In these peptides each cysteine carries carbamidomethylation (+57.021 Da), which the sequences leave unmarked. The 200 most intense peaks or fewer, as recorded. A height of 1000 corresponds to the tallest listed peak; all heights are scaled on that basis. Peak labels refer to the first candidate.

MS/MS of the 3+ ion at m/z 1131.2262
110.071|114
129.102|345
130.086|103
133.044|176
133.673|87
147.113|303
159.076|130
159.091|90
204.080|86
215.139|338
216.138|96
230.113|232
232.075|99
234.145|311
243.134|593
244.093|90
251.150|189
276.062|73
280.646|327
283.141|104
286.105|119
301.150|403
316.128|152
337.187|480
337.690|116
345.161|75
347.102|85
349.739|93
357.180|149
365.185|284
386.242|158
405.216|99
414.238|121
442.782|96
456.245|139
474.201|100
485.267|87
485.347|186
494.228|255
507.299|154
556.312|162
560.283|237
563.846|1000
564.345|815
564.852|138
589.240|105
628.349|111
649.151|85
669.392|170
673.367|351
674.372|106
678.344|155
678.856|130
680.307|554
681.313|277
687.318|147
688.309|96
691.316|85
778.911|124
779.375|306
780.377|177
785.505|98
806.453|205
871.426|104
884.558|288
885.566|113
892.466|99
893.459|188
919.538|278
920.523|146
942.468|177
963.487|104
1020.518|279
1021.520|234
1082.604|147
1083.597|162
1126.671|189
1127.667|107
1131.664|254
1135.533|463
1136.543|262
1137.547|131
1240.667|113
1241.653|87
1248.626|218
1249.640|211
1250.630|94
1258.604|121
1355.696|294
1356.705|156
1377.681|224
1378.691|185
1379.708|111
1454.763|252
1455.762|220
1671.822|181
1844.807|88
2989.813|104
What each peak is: y1 +K 147.113 | y2 +S 234.145 | y3 +M 365.185 | y4 +E 494.228 | y5 +W 680.307 | y6 +V 779.375 | y7 +I 892.466 | y8 +A 963.487 | y9 +G 1020.518 | y10 +D 1135.533 | y11 +I 1248.626 | y12 +E 1377.681 | b2 +TG 159.076 | b3 +A 230.113 | b4 +A 301.150 | b5 +I 414.238 | b6 +A 485.267 | b7 +A 556.312 | b8 +I 669.392 | b9 +H 806.453 | b10 +I 919.538 | b11 +Y 1082.604 | b13 +SA 1240.667 | b14 +D 1355.696 | b14(2+) 678.344 | b15 +V 1454.763 | y1-H2O 129.102 | y1-NH3 130.086 | y2-H2O 216.138 | b4-H2O 283.141 | a5 386.242 | internal CA-CO 204.080 | internal LE-CO 215.139 | internal CA 232.075 | internal LE 243.134 | internal DGA 244.093 | internal IH 251.150 | internal WE 316.128 | internal CAL 345.161 | internal DCA 347.102 | internal CALE 474.201 | Imm-H 110.071 | Imm-C(cam) 133.044 | Imm-W 159.091 | y5+i 681.313 | y6+i 780.377 | y9+i 1021.520 | y10+i 1136.543 | y10+2i 1137.547 | b14+i 1356.705 | y12+i 1378.691 | b15+i 1455.762
Sequence: TGAAIAAIHIYSADVTDCALEIDGAIVWEMSK (confidence 0.99)
Elemental formula: C149H235N37O49S2
Theoretical neutral mass: 3390.6476 Da
Mass error: +2.7 ppm
Share of listed intensity explained: 56%
Bond coverage: 25 of 31
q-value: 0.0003
Protein match: Viral coat protein P2 N-terminal domain-containing protein (EAY07_15855, A0AAW4ARE3)
Position in protein: 166-197
Organism: Vibrio anguillarum

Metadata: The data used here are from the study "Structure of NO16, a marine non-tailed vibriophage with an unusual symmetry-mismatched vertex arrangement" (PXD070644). Species listed for the study: Vibrio anguillarum and Elsinorevirus NO16. The sample: strain: NO16; material: purified virions; extract: S-Trap trypsin digestion; genome: MH730557. Proteolysis was carried out with trypsin. How were the spectra acquired? On Orbitrap Exploris 240, using HCD.